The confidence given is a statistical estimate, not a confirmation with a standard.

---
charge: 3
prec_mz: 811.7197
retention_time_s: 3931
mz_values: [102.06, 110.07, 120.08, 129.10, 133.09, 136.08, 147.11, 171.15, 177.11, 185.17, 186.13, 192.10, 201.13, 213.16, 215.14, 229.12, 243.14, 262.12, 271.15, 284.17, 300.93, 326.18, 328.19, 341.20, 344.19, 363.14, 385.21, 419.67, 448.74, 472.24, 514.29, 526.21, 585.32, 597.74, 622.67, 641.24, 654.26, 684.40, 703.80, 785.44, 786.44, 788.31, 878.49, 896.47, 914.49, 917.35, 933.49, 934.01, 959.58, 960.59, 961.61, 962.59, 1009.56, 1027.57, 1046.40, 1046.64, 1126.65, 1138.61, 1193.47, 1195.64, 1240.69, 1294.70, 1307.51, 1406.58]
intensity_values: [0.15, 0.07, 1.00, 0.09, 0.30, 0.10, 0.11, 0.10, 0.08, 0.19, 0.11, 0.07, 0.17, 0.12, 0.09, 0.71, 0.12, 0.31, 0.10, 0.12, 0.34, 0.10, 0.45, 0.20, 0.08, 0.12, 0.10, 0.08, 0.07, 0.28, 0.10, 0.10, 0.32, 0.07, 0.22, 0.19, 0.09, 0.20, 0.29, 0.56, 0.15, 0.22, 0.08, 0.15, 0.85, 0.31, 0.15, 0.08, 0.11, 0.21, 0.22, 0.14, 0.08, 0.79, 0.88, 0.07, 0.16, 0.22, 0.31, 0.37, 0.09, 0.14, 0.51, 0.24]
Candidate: [Gln->pyro-Glu]-QNHYDFEEFNVLETVIMGHK
P(correct): 0.99
Other contenders: none
PTMs: cyclisation to pyroglutamate on the N-terminus | Chemical formula: C110H157N27O34S | Calculated mass: 2432.1107 Da | Precursor error: +10.9 ppm | Explained intensity: 68% | Cleavages seen: 17 of 19 | Protein match: ABC-F family ATPase (CKN69_04110, A0A2R7ZUQ6) | Species: Carnobacterium divergens
Annotated peaks:
  102.06 immonium E
  110.07 immonium H
  120.08 immonium F
  129.10 y1-H2O
  136.08 immonium Y
  147.11 y1
  185.17 int. VL-CO
  201.13 int. TV
  213.16 int. VL
  215.14 int. LE-CO
  243.14 int. LE
  262.12 int. FN
  284.17 y2
  326.18 int. LET-H2O
  341.20 y3
  344.19 int. LET
  363.14 b3
  448.74 y8-H2O^2+
  472.24 y4
  514.29 y9^2+
  526.21 b4
  585.32 y5
  641.24 b5
  654.26 b10^2+
  684.40 y6
  703.80 b11^2+
  785.44 y7
  788.31 b6
  896.47 y8-H2O
  914.49 y8
  917.35 b7
  1009.56 y9-H2O
  1027.57 y9
  1046.40 b8
  1126.65 y10
  1193.47 b9
  1240.69 y11
  1307.51 b10
  1406.58 b11

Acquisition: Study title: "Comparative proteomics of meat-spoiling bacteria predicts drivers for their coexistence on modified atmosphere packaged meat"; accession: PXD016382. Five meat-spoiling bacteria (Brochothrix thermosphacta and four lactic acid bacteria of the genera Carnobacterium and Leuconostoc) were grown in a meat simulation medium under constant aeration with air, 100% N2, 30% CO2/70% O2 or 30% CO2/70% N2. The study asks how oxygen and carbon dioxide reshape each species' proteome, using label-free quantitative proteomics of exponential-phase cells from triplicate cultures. The sample: material: bacterial cells; medium: meat simulation medium; time: exponential growth phase. The digestion used trypsin. Instrument and fragmentation method: Q Exactive HF-X, HCD.